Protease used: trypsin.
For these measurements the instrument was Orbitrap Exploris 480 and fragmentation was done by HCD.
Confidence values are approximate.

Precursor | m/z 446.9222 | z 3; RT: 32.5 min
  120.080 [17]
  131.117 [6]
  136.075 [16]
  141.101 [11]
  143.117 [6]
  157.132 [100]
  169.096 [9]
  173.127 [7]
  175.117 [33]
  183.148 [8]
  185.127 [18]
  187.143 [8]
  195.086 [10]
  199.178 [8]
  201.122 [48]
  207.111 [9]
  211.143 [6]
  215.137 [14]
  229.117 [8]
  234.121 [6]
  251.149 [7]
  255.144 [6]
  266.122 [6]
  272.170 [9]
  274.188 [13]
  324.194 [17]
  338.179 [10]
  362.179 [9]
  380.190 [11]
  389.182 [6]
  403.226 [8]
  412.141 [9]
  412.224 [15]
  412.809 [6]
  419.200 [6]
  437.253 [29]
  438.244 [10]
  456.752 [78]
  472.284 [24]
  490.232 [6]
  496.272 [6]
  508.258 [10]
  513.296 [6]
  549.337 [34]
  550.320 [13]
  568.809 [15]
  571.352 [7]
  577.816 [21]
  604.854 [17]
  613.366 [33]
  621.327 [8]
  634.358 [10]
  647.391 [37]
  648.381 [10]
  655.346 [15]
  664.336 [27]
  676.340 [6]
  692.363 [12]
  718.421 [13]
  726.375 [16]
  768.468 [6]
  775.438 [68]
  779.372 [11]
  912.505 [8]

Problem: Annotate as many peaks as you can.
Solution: 157.132 -> a2 | 456.752 -> y8(2+) | 775.438 -> y7 | 647.391 -> y5 | 175.117 -> y1 | 437.253 -> y3 | 577.816 -> y10(2+) | 185.127 -> b2 | 324.194 -> y5(2+) | 136.075 -> imm(Y) | 568.809 -> y10-H2O(2+) | 550.320 -> y4 | 274.188 -> y2 | 718.421 -> y6 | 692.363 -> b7 | 141.101 -> AP-CO internal | 380.190 -> ELH internal | 634.358 -> y11(2+) | 195.086 -> HG internal | 362.179 -> ELH-H2O internal | 169.096 -> AP internal | 621.327 -> b6 | 912.505 -> y8 | 183.148 -> PI-CO internal | 251.149 -> LH internal | 513.296 -> y9(2+) | 266.122 -> HGA internal | 211.143 -> PI internal

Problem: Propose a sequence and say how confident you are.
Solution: ALELHGAPIYVR 99%